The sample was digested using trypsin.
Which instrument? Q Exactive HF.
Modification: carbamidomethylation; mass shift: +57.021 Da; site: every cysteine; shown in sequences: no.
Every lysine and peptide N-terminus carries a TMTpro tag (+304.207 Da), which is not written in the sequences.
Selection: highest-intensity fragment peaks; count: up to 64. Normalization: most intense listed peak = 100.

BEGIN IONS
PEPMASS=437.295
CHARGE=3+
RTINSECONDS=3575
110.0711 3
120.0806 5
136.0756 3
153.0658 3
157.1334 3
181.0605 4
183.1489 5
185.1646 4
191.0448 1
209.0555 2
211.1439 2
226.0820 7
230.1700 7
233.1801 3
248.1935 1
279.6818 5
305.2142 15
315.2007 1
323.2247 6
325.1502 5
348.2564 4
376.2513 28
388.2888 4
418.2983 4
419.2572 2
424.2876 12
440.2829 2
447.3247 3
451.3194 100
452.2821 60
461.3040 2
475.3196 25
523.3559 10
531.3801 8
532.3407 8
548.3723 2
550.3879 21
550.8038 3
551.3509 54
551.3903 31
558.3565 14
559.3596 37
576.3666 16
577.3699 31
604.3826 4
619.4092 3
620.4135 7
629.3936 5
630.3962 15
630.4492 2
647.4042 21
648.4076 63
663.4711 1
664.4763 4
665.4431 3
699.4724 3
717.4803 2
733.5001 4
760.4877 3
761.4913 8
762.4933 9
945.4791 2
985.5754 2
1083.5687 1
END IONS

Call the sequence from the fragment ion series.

At charge 3+, a precursor m/z of 437.295 gives a neutral mass of 1308.863 Da.

From the C-terminus, the y series, with water plus one proton (19.018) as its origin:
y1 451.3194: +432.3016 = K(+304.21)
y2 550.3879: +99.0685 = V
y3 663.4711: +113.0832 = L/I
Delta (MH+ - last y): 646.40 = perhaps R + W, after taking off the terminal +304.21 (order unknown)

b fragments, read from the N-terminus, starting with one proton (1.007):
b1 376.2513: +375.2440 = A with the terminal +304.21
b2 475.3196: +99.0683 = V
b3 576.3666: +101.0470 = T
b4 647.4042: +71.0376 = A
b5 760.4877: +113.0835 = L/I
Last b ion to whole peptide (MH+, less water): 531.37 = perhaps K(+304.21) + V (order unknown)

Calculated mass 1308.863 Da; matched peptide AVTALVK. The masses do not tell L from I, so that choice is not read from the ladders.

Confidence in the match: near certain
Marked peaks: cleaved tag 305.2142, a(1) 348.2564, b(1) 376.2513, a(2) 447.3247, y(1) 451.3194, b(2) 475.3196, a(3) 548.3723, y(2) 550.3879, b(3)-H2O 558.3565, b(3) 576.3666, a(4) 619.4092, b(4)-H2O 629.3936, b(4) 647.4042, y(3) 663.4711, y(4)-NH3 717.4803, b(5) 760.4877